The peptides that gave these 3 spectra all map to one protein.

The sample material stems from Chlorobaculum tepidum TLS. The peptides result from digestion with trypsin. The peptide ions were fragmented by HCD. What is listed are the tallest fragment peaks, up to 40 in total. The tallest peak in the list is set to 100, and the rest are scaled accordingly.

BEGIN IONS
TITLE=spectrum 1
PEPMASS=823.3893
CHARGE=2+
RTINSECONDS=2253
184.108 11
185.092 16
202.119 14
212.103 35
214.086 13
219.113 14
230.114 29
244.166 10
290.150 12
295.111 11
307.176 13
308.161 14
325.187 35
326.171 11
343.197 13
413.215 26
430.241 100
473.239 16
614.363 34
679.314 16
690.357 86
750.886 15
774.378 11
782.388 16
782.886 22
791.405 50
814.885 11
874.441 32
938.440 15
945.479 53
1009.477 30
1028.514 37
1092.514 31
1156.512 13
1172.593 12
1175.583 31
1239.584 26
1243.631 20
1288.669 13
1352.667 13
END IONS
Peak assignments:
ion	m/z
y4	430.241
y6 +PY	690.357
y7 +T	791.405
y8 +M(ox)	938.440
y9 +A	1009.477
y10 +M(ox)	1156.512
b2 +QT	230.114
b3 +L	343.197
y4-NH3	413.215
y7-NH3	774.378
y8-CH4SO	874.441
y9-CH4SO	945.479
y10-CH4SO	1092.514
y11-CH4SO	1239.584
y12-CH4SO	1352.667
b2-H2O	212.103
b3-H2O	325.187
b3-NH3	326.171
b4-NH3	473.239
a2	202.119
int FM(ox)	295.111
Suggested sequence: QTLFM(ox)AM(ox)TPYPGTR 99%

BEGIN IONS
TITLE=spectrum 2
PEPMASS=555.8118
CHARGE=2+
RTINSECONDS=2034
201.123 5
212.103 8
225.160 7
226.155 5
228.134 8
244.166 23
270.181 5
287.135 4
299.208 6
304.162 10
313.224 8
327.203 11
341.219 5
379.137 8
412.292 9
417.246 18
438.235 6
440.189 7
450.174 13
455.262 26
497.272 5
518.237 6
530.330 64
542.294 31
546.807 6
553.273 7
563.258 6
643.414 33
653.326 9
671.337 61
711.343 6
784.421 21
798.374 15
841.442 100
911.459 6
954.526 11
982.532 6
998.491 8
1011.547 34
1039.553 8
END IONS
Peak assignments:
ion	m/z
y2 +PK	244.166
y4 +PN	455.262
y5 +S	542.294
y6 +E	671.337
y7 +I	784.421
y8 +G	841.442
y9 +L	954.526
y10 +G	1011.547
b3 +VGL	270.181
b4 +G	327.203
y2-H2O	226.155
y4-NH3	438.235
y6-H2O	653.326
y10-H2O(2+)	497.272
a4	299.208
prec-H2O(2+)	546.807
int PN	212.103
int GLG	228.134
int GLGI	341.219
Suggested sequence: VGLGIESPNPK 99%
Probably co-isolated: ISISTSGGSFR (2+), giving b2 201.123, y7 711.343, y8 798.374, y9 911.459, y10 998.491

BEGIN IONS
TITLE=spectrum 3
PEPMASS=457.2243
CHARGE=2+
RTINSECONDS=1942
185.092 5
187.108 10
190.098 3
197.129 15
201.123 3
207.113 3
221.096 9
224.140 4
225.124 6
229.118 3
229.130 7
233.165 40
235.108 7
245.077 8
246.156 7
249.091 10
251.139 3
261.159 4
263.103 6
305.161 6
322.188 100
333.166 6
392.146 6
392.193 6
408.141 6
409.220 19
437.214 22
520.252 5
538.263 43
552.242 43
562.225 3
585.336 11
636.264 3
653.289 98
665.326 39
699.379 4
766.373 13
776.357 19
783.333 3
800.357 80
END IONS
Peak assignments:
ion	m/z
y2 +AR	246.156
y3 +Y	409.220
y4 +E	538.263
y5 +D	653.289
y6 +F	800.357
b2 +IF	261.159
y2-NH3	229.130
y3-NH3	392.193
y4-H2O	520.252
y5-NH3	636.264
y6-NH3	783.333
a2	233.165
int YA-CO	207.113
int YA	235.108
int DE	245.077
int FD	263.103
int FDE	392.146
int DEY	408.141
Suggested sequence: IFDEYAR 99%

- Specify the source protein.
  BchE/P-methylase family (CT1697, Q8KBT5).

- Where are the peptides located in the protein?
  VGLGIESPNPK (295-305), QTLFMAMTPYPGTR (363-376), IFDEYAR (377-383).

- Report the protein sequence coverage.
  32 of 602 amino acid residues (5%).